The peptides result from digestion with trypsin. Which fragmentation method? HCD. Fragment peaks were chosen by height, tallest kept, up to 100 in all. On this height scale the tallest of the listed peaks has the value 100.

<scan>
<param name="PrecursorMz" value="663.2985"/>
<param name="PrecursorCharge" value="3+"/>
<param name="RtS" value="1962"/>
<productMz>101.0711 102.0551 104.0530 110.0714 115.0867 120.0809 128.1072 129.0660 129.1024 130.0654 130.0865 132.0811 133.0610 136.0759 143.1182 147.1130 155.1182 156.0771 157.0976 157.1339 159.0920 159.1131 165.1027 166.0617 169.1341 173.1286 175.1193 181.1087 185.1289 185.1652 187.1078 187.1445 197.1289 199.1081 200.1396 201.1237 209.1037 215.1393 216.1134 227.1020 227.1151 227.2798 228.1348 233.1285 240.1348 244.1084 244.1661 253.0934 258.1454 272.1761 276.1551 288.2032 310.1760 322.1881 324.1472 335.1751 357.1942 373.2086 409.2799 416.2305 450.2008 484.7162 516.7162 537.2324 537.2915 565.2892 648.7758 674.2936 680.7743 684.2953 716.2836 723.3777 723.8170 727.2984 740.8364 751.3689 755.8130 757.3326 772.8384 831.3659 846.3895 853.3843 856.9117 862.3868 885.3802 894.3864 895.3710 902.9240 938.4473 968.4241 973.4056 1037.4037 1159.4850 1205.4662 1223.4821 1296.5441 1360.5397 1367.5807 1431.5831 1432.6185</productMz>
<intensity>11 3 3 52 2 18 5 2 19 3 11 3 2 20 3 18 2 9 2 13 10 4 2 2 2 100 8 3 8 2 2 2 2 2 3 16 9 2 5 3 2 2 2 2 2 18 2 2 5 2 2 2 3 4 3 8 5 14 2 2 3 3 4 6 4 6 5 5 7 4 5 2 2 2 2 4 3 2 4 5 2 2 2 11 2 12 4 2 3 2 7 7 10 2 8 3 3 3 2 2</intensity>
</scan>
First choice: TVGWIAHWSEM[Oxidation]HSDGMK
Confidence in the match: firm, 99%
Modifications: oxidation on M11
Theoretical neutral mass: 1986.8717 Da
Precursor error: +1.0 ppm
Explained intensity: 66%
Cleavages seen: 12 of 16
Observed mass: 1986.874 Da
Residues the ladder does not order: T1-V2, S9-M11, G15-M16
Annotation: 102.0551 = imm. E; 104.0530 = imm. M; 110.0714 = imm. H; 129.1024 = y(1)-H2O; 130.0865 = y(1)-NH3; 147.1130 = y(1); 157.0976 = internal VG; 157.1339 = internal IA-CO; 159.0920 = imm. W; 173.1286 = a(2); 181.1087 = internal AH-CO; 185.1289 = internal IA; 201.1237 = b(2); 209.1037 = internal AH; 216.1134 = internal GW-CO; 240.1348 = b(3)-H2O; 244.1084 = internal GW; 258.1454 = b(3); 322.1881 = internal IAH; 324.1472 = internal HW; 335.1751 = y(3); 357.1942 = internal GWI; 450.2008 = y(4); 537.2324 = y(5); 648.7758 = y(11)-CH4SO 2+; 674.2936 = y(6); 680.7743 = y(11) 2+; 740.8364 = y(13)-CH4SO 2+; 757.3326 = y(7)-CH4SO; 772.8384 = y(13) 2+; 862.3868 = y(15)-CH4SO 2+; 885.3802 = y(15)-H2O 2+; 894.3864 = y(15) 2+; 973.4056 = y(9)-CH4SO; 1037.4037 = y(9); 1159.4850 = y(10)-CH4SO; 1205.4662 = y(10)-H2O; 1223.4821 = y(10); 1296.5441 = y(11)-CH4SO; 1360.5397 = y(11); 1367.5807 = y(12)-CH4SO; 1431.5831 = y(12)